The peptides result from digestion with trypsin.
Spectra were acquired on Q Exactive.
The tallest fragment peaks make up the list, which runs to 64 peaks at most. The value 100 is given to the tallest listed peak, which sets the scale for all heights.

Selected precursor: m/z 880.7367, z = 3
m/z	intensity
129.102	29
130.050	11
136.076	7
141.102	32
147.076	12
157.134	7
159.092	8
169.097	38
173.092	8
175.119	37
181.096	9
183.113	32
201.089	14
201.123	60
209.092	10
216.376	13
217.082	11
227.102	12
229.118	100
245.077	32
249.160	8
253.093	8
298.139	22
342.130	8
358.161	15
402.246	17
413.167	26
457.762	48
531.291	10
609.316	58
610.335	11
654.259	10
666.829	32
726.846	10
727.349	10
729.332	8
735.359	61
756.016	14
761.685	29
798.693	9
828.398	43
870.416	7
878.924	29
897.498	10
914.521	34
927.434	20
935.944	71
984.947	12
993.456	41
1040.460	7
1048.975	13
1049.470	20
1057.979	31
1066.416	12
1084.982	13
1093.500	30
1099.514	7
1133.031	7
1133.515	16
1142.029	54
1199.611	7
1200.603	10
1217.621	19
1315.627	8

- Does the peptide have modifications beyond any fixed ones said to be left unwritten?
  Modifications to report: none.

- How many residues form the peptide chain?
  A total of 22 residues.

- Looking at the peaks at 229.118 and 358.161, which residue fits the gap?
  The gap comes to 129.043. The residue that fits is glutamate (E), residue mass 129.043.

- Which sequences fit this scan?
  LDEPAEDNTWHDTSDLNRENLR
Posterior probability: 99%

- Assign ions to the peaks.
  141.102: internal PA-CO
159.092: immonium W
169.097: internal PA
175.119: y1
201.123: a2
209.092: internal EP-H2O
217.082: internal DT
227.102: internal EP
229.118: b2
245.077: internal DE
253.093: internal HD
298.139: internal EPA
342.130: internal DEP
358.161: b3
402.246: y3
413.167: internal DEPA
457.762: y7^2
531.291: y4
609.316: y10^2
666.829: y11^2
726.846: y12-NH3^2
727.349: y12-NH3^2 13C
735.359: y12^2
761.685: y19^3
828.398: y13^2
870.416: y14-NH3^2
878.924: y14^2
897.498: y7-NH3
914.521: y7
927.434: y15-NH3^2
935.944: y15^2
984.947: y16-NH3^2
993.456: y16^2
1048.975: y17-H2O^2
1049.470: y17-NH3^2
1057.979: y17^2
1084.982: y18-NH3^2
1093.500: y18^2
1133.515: y19-NH3^2
1142.029: y19^2
1199.611: y10-H2O
1200.603: y10-NH3
1217.621: y10
1315.627: y11-NH3